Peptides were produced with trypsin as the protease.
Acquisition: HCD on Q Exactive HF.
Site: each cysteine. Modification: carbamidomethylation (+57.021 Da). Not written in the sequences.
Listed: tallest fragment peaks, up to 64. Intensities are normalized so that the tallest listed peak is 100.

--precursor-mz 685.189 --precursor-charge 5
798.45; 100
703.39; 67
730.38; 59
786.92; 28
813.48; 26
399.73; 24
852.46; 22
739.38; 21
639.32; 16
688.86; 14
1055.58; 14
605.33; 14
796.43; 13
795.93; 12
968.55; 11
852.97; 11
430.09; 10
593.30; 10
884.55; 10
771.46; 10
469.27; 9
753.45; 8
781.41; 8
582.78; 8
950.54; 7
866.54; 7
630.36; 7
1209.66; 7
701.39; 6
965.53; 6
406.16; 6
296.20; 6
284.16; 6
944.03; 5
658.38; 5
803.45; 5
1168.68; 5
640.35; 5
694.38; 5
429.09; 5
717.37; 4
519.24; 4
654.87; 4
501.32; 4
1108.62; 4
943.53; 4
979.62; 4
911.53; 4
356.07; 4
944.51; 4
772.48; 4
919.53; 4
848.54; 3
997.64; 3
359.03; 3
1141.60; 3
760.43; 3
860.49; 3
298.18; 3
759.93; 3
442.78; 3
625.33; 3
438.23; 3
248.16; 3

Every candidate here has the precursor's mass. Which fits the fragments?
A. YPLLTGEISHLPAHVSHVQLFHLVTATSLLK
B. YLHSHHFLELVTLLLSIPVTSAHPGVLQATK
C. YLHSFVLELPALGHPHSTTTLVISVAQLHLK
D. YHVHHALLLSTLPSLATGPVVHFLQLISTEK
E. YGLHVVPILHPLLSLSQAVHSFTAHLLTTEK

Answer: B
Per candidate, the matched b and y ions number 0 for A, 17 for B, 0 for C, 1 for D and 1 for E.

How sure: near certain, 99%
Fragment assignments: y2 (248.16) | SIP internal (298.18) | y14(3+) (469.27) | b9(2+) (582.78) | PVTSAH internal (593.30) | y12(2+) (605.33) | b10(2+) (639.32) | y13(2+) (654.87) | b11(2+) (688.86) | y14(2+) (703.39) | b12-H2O(2+) (730.38) | b12(2+) (739.38) | y22(3+) (753.45) | y15(2+) (759.93) | y15(2+) isotope (760.43) | b13-H2O(2+) (786.92) | b13(2+) (795.93) | b13(2+) isotope (796.43) | y16(2+) (803.45) | y8 (813.48) | b16-H2O(2+) (943.53) | b16-H2O(2+) isotope (944.03) | y9 (950.54) | y11 (1108.62) | y12 (1209.66)